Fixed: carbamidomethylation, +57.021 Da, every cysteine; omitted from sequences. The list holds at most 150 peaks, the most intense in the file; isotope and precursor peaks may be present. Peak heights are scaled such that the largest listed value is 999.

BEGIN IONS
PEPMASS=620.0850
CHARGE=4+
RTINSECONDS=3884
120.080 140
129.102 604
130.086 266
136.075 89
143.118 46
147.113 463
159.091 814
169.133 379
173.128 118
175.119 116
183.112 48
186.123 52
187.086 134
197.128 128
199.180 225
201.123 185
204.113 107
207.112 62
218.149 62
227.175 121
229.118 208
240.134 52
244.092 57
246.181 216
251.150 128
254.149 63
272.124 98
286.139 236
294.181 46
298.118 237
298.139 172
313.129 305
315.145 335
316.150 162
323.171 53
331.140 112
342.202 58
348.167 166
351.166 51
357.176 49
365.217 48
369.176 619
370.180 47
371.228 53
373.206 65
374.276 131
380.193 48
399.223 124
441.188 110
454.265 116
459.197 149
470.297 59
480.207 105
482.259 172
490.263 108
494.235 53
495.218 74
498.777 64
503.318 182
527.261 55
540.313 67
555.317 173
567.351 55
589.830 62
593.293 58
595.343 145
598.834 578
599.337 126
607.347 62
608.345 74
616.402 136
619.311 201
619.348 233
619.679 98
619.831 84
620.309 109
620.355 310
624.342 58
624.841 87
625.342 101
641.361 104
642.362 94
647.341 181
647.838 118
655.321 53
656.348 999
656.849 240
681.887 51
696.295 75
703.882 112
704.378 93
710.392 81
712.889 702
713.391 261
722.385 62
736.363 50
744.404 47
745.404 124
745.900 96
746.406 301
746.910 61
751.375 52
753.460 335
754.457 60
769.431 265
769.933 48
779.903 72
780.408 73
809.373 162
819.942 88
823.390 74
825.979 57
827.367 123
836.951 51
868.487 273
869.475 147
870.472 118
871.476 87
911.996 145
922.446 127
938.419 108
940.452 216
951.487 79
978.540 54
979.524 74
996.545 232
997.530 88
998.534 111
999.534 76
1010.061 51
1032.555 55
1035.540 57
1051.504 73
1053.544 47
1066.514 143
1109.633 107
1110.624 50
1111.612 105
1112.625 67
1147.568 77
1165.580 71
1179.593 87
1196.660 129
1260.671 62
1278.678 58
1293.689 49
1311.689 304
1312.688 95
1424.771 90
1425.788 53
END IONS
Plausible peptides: {"GSWQPVGDLLIDSLQDHLEKVK": 0.99}
Chemical formula: C111H177N29O35
Monoisotopic mass: 2476.2962 Da
Cleavages seen: 18 of 21
Organism: Homo sapiens
Residues the ladder does not order: G1-W3, G7-D8
Ions assigned:
  147.113 y1
  246.181 y2
  374.276 y3
  503.318 y4
  616.402 y5
  753.460 y6
  868.487 y7
  996.545 y8
  498.777 y8 2+
  1109.633 y9
  555.317 y9 2+
  1196.660 y10
  598.834 y10 2+
  1311.689 y11
  656.348 y11 2+
  1424.771 y12
  712.889 y12 2+
  769.431 y13 2+
  825.979 y14 2+
  911.996 y16 2+
  641.361 y17 3+
  1010.061 y18 2+
  331.140 b3
  459.197 b4
  655.321 b6
  827.367 b8
  940.452 b9
  1053.544 b10
  129.102 y1-H2O
  130.086 y1-NH3
  978.540 y8-H2O
  979.524 y8-NH3
  490.263 y8-NH3 2+
  589.830 y10-H2O 2+
  1293.689 y11-H2O
  647.341 y11-H2O 2+
  703.882 y12-H2O 2+
  313.129 b3-H2O
  441.188 b4-H2O
  922.446 b9-H2O
  169.133 int(PV-CO)
  173.128 int(SL-CO)
  183.112 int(SL-H2O)
  197.128 int(PV)
  199.180 int(LL-CO)
  201.123 int(SL)
  227.175 int(LL)
  229.118 int(DL)
  244.092 int(QD)
  251.150 int(HL)
  254.149 int(PVG)
  272.124 int(VGD)
  286.139 int(GDL)
  298.139 int(IDS-H2O)
  315.145 int(WQ)
  316.150 int(IDS)
  342.202 int(DLL)
  357.176 int(LQD)
  369.176 int(PVGD)
  371.228 int(LEK)
  380.193 int(HLE)
  399.223 int(GDLL)
  470.297 int(LEKV)
  482.259 int(PVGDL)
  494.235 int(LQDH)
  495.218 int(DHLE)
  595.343 int(PVGDLL)
  159.091 imm. W
  370.180 int(PVGD) M+1
  599.337 y10 2+ M+1
  647.838 y11-H2O 2+ M+1
  656.849 y11 2+ M+1
  704.378 y12-H2O 2+ M+1
  713.391 y12 2+ M+1
  754.457 y6 M+1
  769.933 y13 2+ M+1
  1312.688 y11 M+1

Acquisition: Organism(s): Homo sapiens. The sample: clinical group: histologically normal; time: fetal; material: heart; extract: basic reversed-phase peptide fractionation; method: basic reversed-phase fractionation, LTQ Orbitrap Elite; fraction: 21. Digestion protease: trypsin. Ion dissociation was performed by HCD.